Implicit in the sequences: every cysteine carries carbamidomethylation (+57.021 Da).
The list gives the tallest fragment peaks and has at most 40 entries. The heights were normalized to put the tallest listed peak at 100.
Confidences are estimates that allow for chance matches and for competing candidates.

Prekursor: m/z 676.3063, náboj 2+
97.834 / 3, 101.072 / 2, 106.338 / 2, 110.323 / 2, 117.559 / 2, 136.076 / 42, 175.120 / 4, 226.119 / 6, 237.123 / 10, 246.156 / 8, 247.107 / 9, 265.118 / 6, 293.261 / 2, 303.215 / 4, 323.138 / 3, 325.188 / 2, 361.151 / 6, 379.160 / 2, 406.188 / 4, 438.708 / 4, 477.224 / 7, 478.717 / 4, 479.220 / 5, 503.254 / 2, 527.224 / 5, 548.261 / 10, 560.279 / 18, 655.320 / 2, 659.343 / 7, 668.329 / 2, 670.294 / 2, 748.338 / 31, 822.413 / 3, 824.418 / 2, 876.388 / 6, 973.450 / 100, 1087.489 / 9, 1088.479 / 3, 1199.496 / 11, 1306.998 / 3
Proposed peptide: YTNPQAEAACAR
P(correct): 99%
PTMs: only the fixed ones
Formula: C55H86N18O20S
Mass error: -0.4 ppm
Neutral mass: 1350.598 Da
Order not fixed by the main ion series: Y1-T2, A6-E7
Explained peaks: immonium Q 101.072; immonium Y 136.076; y1+ 175.120; PQ internal 226.119; a2+ 237.123; y2+ 246.156; b2-H2O+ 247.107; b2+ 265.118; b3-H2O+ 361.151; b3+ 379.160; y3+ 406.188; y8++ 438.708; y4+ 477.224; y9-NH3++ 478.717; y9-NH3++ iso1 479.220; y5+ 548.261; y7+ 748.338; y8+ 876.388; y9+ 973.450; y10+ 1087.489

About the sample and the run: Sample from Pseudomonas aeruginosa BWHPSA046. The sample: strain: PAO1; material: total cell lysate; extract: streptavidin enrichment of desthiobiotin-clicked proteins. Protein cleavage by trypsin. MS instrument: Q Exactive Plus. Charge deconvolution was applied to those fragments whose charge was readable.